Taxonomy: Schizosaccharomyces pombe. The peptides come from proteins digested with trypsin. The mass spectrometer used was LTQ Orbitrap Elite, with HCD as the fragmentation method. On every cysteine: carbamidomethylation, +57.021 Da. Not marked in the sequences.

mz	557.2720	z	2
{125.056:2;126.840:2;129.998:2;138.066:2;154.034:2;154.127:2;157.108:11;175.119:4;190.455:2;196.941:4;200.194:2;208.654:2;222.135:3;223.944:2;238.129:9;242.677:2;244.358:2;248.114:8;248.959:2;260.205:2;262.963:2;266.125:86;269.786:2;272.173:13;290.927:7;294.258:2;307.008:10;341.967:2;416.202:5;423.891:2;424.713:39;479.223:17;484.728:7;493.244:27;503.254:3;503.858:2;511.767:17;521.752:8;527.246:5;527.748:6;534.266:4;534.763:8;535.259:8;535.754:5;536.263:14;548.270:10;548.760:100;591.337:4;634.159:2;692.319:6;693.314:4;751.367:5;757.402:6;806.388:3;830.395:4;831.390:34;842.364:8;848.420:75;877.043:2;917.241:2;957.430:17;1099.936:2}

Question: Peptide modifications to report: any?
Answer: The answer is no.

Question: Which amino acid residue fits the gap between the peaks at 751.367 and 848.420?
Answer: Measured gap 97.053 versus residue mass 97.053: a match to proline (P).

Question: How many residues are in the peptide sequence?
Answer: Residue count: 9.

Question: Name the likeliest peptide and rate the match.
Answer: AGHPCYRPR (confident, 99%)

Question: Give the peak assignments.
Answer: {"y1-H2O": 157.108, "y1": 175.119, "a3": 238.129, "b3-H2O": 248.114, "b3": 266.125, "y2": 272.173, "y6-NH3²⁺": 416.202, "y6²⁺": 424.713, "y7-NH3²⁺": 484.728, "y7²⁺": 493.244, "y8²⁺": 521.752, "prec-H2O²⁺": 548.270, "prec-NH3²⁺": 548.760, "y4": 591.337, "y5": 751.367, "y6-NH3": 831.390, "y6": 848.420}

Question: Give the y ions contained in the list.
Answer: y1, y2, y4, y5, y6, y7 and y8.

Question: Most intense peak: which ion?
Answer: At m/z 548.760 the ion is prec-NH3²⁺, which denotes the whole peptide after loss of ammonia.